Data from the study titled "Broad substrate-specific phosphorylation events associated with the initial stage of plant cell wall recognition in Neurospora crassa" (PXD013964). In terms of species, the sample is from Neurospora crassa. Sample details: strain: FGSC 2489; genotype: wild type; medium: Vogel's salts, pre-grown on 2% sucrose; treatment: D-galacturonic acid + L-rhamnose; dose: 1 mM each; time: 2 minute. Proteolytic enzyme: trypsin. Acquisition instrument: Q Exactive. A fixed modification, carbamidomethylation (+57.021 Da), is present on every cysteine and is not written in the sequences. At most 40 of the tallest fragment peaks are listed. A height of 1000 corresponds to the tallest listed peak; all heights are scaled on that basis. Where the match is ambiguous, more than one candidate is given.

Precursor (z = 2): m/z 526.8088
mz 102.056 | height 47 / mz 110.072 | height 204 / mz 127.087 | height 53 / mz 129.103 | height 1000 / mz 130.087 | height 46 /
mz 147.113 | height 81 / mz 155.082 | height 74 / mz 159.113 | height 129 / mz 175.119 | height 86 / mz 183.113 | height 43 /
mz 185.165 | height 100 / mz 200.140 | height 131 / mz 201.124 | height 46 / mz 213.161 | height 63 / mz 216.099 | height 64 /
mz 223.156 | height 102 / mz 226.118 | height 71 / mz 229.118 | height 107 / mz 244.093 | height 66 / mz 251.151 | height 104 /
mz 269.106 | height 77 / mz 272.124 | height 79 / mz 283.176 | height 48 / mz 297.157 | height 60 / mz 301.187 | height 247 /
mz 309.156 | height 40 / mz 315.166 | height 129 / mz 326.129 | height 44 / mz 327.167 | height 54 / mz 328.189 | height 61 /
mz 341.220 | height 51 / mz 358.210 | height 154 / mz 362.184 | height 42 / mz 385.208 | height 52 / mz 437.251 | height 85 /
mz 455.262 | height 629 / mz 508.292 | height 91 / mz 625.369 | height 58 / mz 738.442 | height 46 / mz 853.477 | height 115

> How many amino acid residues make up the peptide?
The peptide is 11 residues long.

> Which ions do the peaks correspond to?
| m/z | ion |
|---|---|
| 129.103 | y1-H2O |
| 130.087 | y1-NH3 |
| 147.113 | y1 |
| 183.113 | b2-NH3 |
| 200.140 | b2 |
| 226.118 | internal APG |
| 283.176 | y3-H2O |
| 297.157 | b3-H2O |
| 301.187 | y3 |
| 309.156 | internal PGPG |
| 315.166 | b3 |
| 328.189 | internal DLV |
| 358.210 | y4 |
| 455.262 | y5 |
| 625.369 | y7 |
| 738.442 | y8 |
| 853.477 | y9 |

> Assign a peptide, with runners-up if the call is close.
AKDLVAPGPGK
Chance of being right: 0.99
Close rivals: none in contention

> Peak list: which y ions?
y1, y3, y4, y5, y7, y8 and y9.

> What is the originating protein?
Isocitrate dehydrogenase [NADP] (tca-5, V5ILI1), residues 193 to 203.